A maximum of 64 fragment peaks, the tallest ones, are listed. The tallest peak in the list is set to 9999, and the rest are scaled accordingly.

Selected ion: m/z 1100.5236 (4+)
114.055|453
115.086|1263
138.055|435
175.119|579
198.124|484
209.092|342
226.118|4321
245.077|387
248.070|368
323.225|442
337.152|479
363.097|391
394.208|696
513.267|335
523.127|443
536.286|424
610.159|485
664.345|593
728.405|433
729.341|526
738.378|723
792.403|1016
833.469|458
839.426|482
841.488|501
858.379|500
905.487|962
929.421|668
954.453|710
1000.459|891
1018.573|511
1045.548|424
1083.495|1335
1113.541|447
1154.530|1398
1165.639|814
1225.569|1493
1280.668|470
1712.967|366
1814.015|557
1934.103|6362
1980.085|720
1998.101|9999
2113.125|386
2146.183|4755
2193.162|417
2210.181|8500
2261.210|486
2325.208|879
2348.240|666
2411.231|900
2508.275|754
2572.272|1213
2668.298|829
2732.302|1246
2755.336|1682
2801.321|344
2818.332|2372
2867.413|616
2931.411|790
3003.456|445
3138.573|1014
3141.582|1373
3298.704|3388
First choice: [Acetyl]-AEPQPASSGLTDEAALSC[Carbamidomethyl]C[Carbamidomethyl]SDPDPSTK[TMTpro]DFLLQQTM[Oxidation]LR (prob. 99%)
Modified residues: acetylation on the N-terminus, carbamidomethylation on C18, carbamidomethylation on C19, a TMTpro tag on K27 and oxidation on M35 | Formula: C178[13C]7H297N47[15N]2O68S3 | Calculated monoisotopic mass: 4398.0626 Da | Precursor error: +0.6 ppm | Share of listed intensity explained: 63% | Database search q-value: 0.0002 | From protein: Lactoylglutathione lyase (Glo1, Q6P7Q4) | Position in protein: 2-38 | Organism: Rattus norvegicus | Observed mass: 4398.065 Da | Order not fixed by the main ion series: E2-A14, A15-S17, C19-S20, P24-S25, T34-L36
Labelled peaks: 175.119 y(1), 536.286 y(4), 664.345 y(5), 792.403 y(6), 905.487 y(7), 1018.573 y(8), 1165.639 y(9), 1280.668 y(10), 1712.967 y(11), 1814.015 y(12), 1998.101 y(14), 2113.125 y(15), 2210.181 y(16), 2325.208 y(17), 2572.272 y(19), 2732.302 y(20), 3003.456 y(23), 114.055 b(1), 728.405 y(6)-64, 841.488 y(7)-64, 1934.103 y(14)-64, 1980.085 y(14)-18, 2146.183 y(16)-64, 2193.162 y(16)-17, 2261.210 y(17)-64, 2348.240 y(18)-64, 2508.275 y(19)-64, 2668.298 y(20)-64, 2755.336 y(21)-64, 2801.321 y(21)-18, 363.097 internal-C[Carbamidomethyl]SD, 394.208 internal-PQPA, 513.267 internal-PASSGL, 523.127 internal-C[Carbamidomethyl]C[Carbamidomethyl]SD, 833.469 internal-PSTK[TMTpro]D

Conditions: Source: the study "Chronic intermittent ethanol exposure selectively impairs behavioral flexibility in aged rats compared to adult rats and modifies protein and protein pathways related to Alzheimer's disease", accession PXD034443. The sample comes from Rattus norvegicus. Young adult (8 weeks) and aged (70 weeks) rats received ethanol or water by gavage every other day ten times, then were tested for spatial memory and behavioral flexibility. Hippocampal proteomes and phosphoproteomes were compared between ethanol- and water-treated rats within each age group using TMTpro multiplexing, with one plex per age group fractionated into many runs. Sample details: material: hippocampus; time: aged (70 weeks old at start); tmt mix: ethanol gavage and water gavage rats; fraction: 16. The peptides come from proteins digested with trypsin. The peptides were measured on Q Exactive HF.